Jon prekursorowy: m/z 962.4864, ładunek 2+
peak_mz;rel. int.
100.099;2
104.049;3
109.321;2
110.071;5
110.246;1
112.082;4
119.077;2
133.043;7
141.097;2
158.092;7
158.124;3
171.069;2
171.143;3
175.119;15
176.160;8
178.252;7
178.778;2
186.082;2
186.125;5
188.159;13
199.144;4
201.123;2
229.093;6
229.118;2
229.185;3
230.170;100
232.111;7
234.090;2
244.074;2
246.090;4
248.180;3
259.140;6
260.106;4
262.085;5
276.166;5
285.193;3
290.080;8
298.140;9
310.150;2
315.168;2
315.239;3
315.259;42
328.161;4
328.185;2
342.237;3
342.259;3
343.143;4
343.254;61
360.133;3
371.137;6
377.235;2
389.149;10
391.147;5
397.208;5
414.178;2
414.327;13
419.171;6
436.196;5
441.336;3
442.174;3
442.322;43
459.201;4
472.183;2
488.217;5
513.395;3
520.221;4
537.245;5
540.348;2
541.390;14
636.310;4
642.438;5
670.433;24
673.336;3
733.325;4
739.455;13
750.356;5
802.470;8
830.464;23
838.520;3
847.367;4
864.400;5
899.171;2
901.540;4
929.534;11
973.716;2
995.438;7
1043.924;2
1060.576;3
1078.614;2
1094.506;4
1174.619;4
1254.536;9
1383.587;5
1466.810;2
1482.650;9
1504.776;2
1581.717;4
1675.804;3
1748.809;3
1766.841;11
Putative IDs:
1) (+229.16)-LVVEC(+57.02)VMNNVTC(+57.02)TR: 99%
PTMs: a TMT 6/10/11-plex tag on the N-terminus, carbamidomethylation on C5 and carbamidomethylation on C12
Share of listed intensity explained: 77%
Backbone bonds with an ion: 13 of 13
Protein: Fatty acid-binding protein 5 (FABP5, Q01469)
Residues: 116-129
Species: Homo sapiens
Stretches of unproven order: none
Peak identities: 175.12 (y1), 276.17 (y2), 436.20 (y3), 537.25 (y4), 636.31 (y5), 750.36 (y6), 864.40 (y7), 995.44 (y8), 1094.51 (y9), 1254.54 (y10), 1383.59 (y11), 1482.65 (y12), 1581.72 (y13), 343.25 (b1), 442.32 (b2), 541.39 (b3), 670.43 (b4), 830.46 (b5), 929.53 (b6), 1060.58 (b7), 1174.62 (b8), 158.09 (y1-NH3), 259.14 (y2-NH3), 419.17 (y3-NH3), 520.22 (y4-NH3), 733.33 (y6-NH3), 847.37 (y7-NH3), 315.26 (a1), 414.33 (a2), 513.40 (a3), 642.44 (a4), 802.47 (a5), 901.54 (a6), 199.14 (internal VV), 201.12 (internal VT), 229.09 (internal NN), 229.12 (internal VE), 232.11 (internal C(+57.02)V-CO), 234.09 (internal TC(+57.02)-CO), 244.07 (internal TC(+57.02)-H2O), 246.09 (internal MN), 260.11 (internal C(+57.02)V), 262.09 (internal TC(+57.02)), 290.08 (internal EC(+57.02)), 315.17 (internal NVT), 328.16 (internal NNV), 328.19 (internal VVE), 360.13 (internal MNN), 371.14 (internal VEC(+57.02)-H2O), 389.15 (internal VEC(+57.02)), 391.15 (internal C(+57.02)VM), 459.20 (internal VMNN), 488.22 (internal VVEC(+57.02)), 133.04 (imm. C(cam)), 230.17 (tag ion)

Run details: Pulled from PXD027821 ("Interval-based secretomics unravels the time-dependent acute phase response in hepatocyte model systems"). Species sampled: Homo sapiens. Experimental condition: material: secretome (cell culture supernatant). Digestion of the proteins employed trypsin. The instrument was Q Exactive.